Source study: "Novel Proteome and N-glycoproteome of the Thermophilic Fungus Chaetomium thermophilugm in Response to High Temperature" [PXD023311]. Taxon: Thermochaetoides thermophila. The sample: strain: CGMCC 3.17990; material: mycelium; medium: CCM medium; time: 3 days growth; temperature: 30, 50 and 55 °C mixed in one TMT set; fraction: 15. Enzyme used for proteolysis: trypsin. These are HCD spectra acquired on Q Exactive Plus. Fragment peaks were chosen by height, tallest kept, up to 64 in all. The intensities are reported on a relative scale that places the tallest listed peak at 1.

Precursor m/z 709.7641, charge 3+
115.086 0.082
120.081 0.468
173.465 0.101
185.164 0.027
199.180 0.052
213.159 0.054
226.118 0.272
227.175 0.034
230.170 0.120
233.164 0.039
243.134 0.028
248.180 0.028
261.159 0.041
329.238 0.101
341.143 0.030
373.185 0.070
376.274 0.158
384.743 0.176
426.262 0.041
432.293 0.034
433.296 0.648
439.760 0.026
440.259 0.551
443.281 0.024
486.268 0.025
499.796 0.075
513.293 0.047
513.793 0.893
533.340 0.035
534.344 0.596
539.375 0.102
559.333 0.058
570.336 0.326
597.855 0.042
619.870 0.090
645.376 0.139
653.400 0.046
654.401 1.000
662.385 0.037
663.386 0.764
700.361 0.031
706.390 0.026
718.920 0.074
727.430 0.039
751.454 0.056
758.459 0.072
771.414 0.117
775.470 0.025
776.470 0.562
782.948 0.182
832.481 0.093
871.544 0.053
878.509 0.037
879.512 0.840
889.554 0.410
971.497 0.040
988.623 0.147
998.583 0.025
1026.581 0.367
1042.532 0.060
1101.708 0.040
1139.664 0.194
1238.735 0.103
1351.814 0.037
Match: [+229.1629]-VPIDPQFLVLIETGK[+229.1629]
How sure: near certain, 99%
Other possibilities: none in contention
Mods: a TMT 6/10/11-plex tag on the N-terminus and a TMT 6/10/11-plex tag on K15; Elemental formula: C95[13C]8H169N19[15N]2O26; Precursor error: -2.4 ppm; Intensity explained: 69%; Bonds covered: 13 of 14; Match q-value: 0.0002; Taxon: Chaetomium thermophilum; Neutral mass: 2126.270 Da
Ions assigned:
115.086 0.082 ?
120.081 0.468 immonium F
173.465 0.101 ?
185.164 0.027 internal LV-CO
199.180 0.052 internal LI-CO
213.159 0.054 internal LV
226.118 0.272 internal PQ
227.175 0.034 internal LI
230.170 0.120 tag ion
233.164 0.039 internal FL-CO
243.134 0.028 internal IE
248.180 0.028 ?
261.159 0.041 internal FL
329.238 0.101 b(1)+
341.143 0.030 internal DPQ
373.185 0.070 internal PQF
376.274 0.158 y(1)+
384.743 0.176 ?
426.262 0.041 ?
432.293 0.034 ?
433.296 0.648 y(2)+
439.760 0.026 ?
440.259 0.551 ?
443.281 0.024 ?
486.268 0.025 internal PQFL
499.796 0.075 ?
513.293 0.047 ?
513.793 0.893 ?
533.340 0.035 ?
534.344 0.596 y(3)+
539.375 0.102 b(3)+
559.333 0.058 ?
570.336 0.326 ?
597.855 0.042 ?
619.870 0.090 ?
645.376 0.139 y(4)-H2O+
653.400 0.046 ?
654.401 1.000 b(4)+
662.385 0.037 ?
663.386 0.764 y(4)+
700.361 0.031 ?
706.390 0.026 ?
718.920 0.074 ?
727.430 0.039 ?
751.454 0.056 b(5)+
758.459 0.072 y(5)-H2O+
771.414 0.117 ?
775.470 0.025 ?
776.470 0.562 y(5)+
782.948 0.182 ?
832.481 0.093 ?
871.544 0.053 y(6)-H2O+
878.509 0.037 ?
879.512 0.840 b(6)+
889.554 0.410 y(6)+
971.497 0.040 ?
988.623 0.147 y(7)+
998.583 0.025 a(7)+
1026.581 0.367 b(7)+
1042.532 0.060 ?
1101.708 0.040 y(8)+
1139.664 0.194 b(8)+
1238.735 0.103 b(9)+
1351.814 0.037 b(10)+